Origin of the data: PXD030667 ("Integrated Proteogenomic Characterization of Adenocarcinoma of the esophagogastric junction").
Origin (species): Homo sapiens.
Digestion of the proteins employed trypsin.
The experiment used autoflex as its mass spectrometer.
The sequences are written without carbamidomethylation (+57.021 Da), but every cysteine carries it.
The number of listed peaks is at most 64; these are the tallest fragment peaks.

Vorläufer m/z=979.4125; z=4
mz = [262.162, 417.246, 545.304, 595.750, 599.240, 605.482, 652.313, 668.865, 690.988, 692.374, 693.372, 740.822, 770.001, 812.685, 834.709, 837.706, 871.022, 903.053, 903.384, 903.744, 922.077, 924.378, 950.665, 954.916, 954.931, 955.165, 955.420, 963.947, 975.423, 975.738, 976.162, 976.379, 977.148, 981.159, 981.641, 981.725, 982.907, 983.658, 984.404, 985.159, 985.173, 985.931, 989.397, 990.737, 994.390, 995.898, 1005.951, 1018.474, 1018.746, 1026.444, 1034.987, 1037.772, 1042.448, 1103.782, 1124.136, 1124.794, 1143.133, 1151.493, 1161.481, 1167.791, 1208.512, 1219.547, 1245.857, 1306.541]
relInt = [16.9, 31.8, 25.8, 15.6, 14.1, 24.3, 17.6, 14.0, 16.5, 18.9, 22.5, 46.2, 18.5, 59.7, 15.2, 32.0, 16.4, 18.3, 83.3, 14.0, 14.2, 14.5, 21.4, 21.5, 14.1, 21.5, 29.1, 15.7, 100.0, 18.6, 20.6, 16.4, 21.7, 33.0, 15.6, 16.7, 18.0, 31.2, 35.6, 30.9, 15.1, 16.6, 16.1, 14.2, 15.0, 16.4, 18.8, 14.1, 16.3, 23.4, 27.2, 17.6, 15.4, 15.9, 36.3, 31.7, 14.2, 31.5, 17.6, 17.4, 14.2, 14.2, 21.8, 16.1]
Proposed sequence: WPDVARPPFNPHGGAEPGADS[Phospho]AEGDVGDGDGDFGAGVNK (tentative, 60%)
Explained peaks: 417.246 [y4], 545.304 [y6], 595.750 [y13-H2O++], 692.374 [y7], 812.685 [b23+++], 903.053 [b26+++], 922.077 [b27+++], 954.931 [prec-H3PO4++++], 1018.474 [y11-H2O], 1034.987 [b20++], 1124.136 [b33+++], 1143.133 [b34+++], 1151.493 [y12], 1208.512 [y13]